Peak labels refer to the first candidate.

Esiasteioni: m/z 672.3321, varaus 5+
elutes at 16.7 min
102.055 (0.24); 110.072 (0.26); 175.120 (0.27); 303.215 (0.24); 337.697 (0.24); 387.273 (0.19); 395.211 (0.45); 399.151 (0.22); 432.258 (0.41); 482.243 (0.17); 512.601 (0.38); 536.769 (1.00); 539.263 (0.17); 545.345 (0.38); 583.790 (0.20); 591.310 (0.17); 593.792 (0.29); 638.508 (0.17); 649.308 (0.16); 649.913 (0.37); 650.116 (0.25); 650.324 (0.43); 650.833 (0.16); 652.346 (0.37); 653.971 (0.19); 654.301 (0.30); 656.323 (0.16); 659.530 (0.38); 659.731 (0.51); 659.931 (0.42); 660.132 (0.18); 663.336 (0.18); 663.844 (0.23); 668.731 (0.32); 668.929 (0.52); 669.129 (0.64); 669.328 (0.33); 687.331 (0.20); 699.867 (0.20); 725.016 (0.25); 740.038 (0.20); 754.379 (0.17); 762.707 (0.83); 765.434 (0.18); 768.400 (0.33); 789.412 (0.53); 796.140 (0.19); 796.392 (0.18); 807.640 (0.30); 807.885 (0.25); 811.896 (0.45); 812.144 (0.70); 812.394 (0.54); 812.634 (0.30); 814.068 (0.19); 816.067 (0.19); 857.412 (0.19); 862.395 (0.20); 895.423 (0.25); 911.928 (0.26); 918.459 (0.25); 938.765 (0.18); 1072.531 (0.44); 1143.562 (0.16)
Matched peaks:
E immonium 102.055
H immonium 110.072
y1 175.120
y2 303.215
y5++ 337.697
y6++ 395.211
int. PGED 399.151
y3 432.258
b5 482.243
y13+++ 512.601
y9++ 536.769
b6 539.263
y4 545.345
y15+++ 591.310
y10++ 593.792
b7 652.346
b18+++ 653.971
b18+++ M+1 654.301
parent-CH4SO^5 659.530
parent-CH4SO^5 M+1 659.731
parent-CH4SO^5 M+2 659.931
parent-CH4SO^5 M+3 660.132
parent-H2O^5 668.731
parent-NH3^5 668.929
parent-NH3^5 M+1 669.129
parent-NH3^5 M+2 669.328
y12++ 699.867
b21+++ 762.707
b8 765.434
y13++ 768.400
y6 789.412
b23+++ 814.068
y21+++ 816.067
b16++ 862.395
b25+++ 895.423
b17++ 911.928
y7 918.459
y9 1072.531
b21++ 1143.562
Candidate sequences:
1. IGSSHGIIM(+15.99)DNSDKDHVHVLNPGEDEIEKR (0.99)
Chemical formula: C140H225N43O51S
Calculated monoisotopic mass: 3356.6055 Da
Precursor error: +5.5 ppm
Bond coverage: 18 of 29
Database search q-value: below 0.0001
Source protein: Uncharacterized protein (MMP0760, Q6LZ69)
Protein positions: 9-38
Taxon: Methanococcus maripaludis
Observed mass: 3356.624 Da
Order taken from the database: I1-H5, D10-D15, V19-L20, P22-G23

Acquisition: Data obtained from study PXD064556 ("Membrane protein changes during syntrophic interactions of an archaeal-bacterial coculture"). Species listed for the study: Nitratidesulfovibrio vulgaris str. Hildenborough and Methanococcus maripaludis S2. The sample: material: whole cells; medium: CCMA medium, anaerobic, 37 °C; time: stationary phase. The protein sample was treated with trypsin for digestion. The instrument was Orbitrap Exploris 480, and the fragmentation method was HCD.